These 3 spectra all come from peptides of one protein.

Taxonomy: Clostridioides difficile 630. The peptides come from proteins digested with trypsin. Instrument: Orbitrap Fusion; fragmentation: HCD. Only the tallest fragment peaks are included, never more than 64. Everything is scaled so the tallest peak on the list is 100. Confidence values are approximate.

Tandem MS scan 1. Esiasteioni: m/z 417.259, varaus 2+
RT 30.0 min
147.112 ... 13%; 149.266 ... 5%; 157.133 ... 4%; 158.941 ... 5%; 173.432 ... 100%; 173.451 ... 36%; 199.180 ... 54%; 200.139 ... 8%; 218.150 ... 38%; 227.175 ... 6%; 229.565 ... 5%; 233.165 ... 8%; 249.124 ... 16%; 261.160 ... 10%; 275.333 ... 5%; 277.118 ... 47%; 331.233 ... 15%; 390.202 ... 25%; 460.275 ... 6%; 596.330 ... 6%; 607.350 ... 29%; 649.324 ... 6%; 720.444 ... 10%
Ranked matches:
1. IIFEIAK (almost certain)
Fragment matches:
y1	147.112
y2	218.150
y3	331.233
y4	460.275
y5	607.350
b2	227.175
y2-H2O	200.139
a2	199.180
int IFE	390.202

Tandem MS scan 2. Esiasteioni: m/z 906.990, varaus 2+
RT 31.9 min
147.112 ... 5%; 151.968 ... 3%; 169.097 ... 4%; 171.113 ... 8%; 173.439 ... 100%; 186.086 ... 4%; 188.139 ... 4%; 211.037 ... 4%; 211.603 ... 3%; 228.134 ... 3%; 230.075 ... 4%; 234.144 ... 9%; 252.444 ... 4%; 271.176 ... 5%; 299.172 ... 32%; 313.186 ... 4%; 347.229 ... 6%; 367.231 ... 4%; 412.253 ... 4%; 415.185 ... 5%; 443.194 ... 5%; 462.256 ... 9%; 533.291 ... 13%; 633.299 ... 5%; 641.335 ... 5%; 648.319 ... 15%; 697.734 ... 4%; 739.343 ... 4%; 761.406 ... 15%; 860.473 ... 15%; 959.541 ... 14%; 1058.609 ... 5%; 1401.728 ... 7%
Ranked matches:
1. LGQINDNVVVLDADLSK (almost certain)
Fragment matches:
y1	147.112
y2	234.144
y3	347.229
y4	462.256
y5	533.291
y6	648.319
y7	761.406
y8	860.473
y9	959.541
y10	1058.609
y13	1401.728
b2	171.113
b3	299.172
b4	412.253
a3	271.176
int GQ	186.086
int IN	228.134
int ND	230.075
int NVV	313.186
int LDAD	415.185

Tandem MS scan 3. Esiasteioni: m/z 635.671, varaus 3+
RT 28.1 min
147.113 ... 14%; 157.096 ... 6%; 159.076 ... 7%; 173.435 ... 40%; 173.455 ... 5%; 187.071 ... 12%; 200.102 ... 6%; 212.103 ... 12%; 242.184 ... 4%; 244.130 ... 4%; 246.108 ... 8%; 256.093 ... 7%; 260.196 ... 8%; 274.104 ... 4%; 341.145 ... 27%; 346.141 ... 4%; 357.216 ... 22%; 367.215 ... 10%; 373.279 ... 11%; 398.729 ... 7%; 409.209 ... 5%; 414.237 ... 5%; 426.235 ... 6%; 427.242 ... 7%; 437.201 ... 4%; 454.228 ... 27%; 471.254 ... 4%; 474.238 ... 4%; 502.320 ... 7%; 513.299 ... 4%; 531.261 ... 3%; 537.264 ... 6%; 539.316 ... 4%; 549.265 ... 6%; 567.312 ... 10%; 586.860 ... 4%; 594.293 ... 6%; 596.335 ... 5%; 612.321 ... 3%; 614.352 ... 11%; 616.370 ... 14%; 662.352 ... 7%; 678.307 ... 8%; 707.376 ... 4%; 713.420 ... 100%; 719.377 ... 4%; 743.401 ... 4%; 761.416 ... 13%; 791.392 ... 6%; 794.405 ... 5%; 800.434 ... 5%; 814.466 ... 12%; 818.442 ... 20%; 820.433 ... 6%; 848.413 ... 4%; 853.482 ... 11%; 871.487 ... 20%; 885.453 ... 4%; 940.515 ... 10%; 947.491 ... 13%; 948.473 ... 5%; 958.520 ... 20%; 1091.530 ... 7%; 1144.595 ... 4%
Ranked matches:
1. VGIKDTFGESGTPNELLK (almost certain)
Fragment matches:
y1	147.113
y2	260.196
y3	373.279
y4	502.320
y5	616.370
y6	713.420
y6²⁺	357.216
y7	814.466
y8	871.487
y9	958.520
y11	1144.595
b2	157.096
b5	513.299
b6	614.352
b7	761.416
b8	818.442
b9	947.491
b9²⁺	474.238
b11	1091.530
y7-H2O²⁺	398.729
y8-H2O	853.482
y8-H2O²⁺	427.242
y9-H2O	940.515
y9-NH3²⁺	471.254
b6-H2O	596.335
b7-H2O	743.401
b8-H2O	800.434
b11-H2O²⁺	537.264
a3	242.184
int GT	159.076
int GE	187.071
int PN	212.103
int KD	244.130
int SGT	246.108
int GES-H2O	256.093
int GES	274.104
int PNE	341.145
int GIKD	414.237
int PNEL	454.228
int PNELL	567.312

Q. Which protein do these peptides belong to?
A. Transketolase, pyridine binding subunit (tkt2, Q180V8).

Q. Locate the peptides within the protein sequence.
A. LGQINDNVVVLDADLSK (17-33), IIFEIAK (147-153), VGIKDTFGESGTPNELLK (274-291).

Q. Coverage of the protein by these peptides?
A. Of 313 residues, they cover 42 (13%).